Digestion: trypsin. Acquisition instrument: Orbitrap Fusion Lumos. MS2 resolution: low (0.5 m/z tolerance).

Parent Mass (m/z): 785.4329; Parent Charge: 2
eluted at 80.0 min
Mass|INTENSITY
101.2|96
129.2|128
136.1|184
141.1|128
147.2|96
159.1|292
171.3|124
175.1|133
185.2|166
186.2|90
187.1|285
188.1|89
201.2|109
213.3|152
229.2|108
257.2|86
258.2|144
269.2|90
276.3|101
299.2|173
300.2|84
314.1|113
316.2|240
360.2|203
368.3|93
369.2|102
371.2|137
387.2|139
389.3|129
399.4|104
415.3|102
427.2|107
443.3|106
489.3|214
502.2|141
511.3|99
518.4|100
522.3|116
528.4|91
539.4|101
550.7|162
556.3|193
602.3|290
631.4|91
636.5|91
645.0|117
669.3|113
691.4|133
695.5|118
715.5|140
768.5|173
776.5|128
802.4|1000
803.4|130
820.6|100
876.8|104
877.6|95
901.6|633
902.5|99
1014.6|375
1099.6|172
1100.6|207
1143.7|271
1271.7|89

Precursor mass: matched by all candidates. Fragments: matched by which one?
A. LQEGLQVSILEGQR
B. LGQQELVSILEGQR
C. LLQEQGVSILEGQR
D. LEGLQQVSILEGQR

Candidate B.

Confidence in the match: very strong, 99%
Peak assignments: 175.1 -> y1; 360.2 -> y3; 489.3 -> y4; 602.3 -> y5; 715.5 -> y6; 802.4 -> y7; 901.6 -> y8; 1014.6 -> y9; 1143.7 -> y10; 1271.7 -> y11; 636.5 -> y11²⁺; 171.3 -> b2; 299.2 -> b3; 427.2 -> b4; 556.3 -> b5; 669.3 -> b6; 768.5 -> b7; 539.4 -> b5-NH3; 528.4 -> a5; 776.5 -> prec-H2O²⁺; 803.4 -> y7 iso1; 902.5 -> y8 iso1